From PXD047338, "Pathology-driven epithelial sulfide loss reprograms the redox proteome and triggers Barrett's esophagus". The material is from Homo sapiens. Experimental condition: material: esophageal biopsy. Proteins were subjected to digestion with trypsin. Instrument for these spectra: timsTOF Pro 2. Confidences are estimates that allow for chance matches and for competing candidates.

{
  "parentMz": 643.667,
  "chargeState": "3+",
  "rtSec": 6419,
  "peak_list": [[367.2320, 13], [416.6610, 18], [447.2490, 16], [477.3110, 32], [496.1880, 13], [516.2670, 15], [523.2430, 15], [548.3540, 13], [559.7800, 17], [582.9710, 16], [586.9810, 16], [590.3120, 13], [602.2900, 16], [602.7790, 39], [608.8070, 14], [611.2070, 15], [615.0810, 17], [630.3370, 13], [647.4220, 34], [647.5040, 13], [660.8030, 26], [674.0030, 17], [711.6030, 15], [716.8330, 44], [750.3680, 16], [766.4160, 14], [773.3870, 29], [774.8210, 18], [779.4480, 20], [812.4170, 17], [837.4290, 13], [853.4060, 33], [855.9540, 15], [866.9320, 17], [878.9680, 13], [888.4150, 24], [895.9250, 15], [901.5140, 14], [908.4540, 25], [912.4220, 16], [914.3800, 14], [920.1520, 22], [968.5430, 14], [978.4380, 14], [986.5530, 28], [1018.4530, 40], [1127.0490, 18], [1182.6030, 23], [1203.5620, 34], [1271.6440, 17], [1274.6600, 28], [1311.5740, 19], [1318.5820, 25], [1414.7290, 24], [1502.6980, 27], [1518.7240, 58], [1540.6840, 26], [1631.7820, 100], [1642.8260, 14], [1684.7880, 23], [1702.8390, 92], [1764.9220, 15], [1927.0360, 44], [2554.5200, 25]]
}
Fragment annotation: y4 at 523.2430; y10++ at 602.2900; y6 at 773.3870; y7 at 888.4150; y16++ at 908.4540; y10 at 1203.5620; y11 at 1318.5820; y13 at 1518.7240; y14 at 1631.7820; y15-H2O at 1684.7880; y15 at 1702.8390
Candidate peptides:
  LIALSIDSVEDHLAW[+31.9898]SK - 80%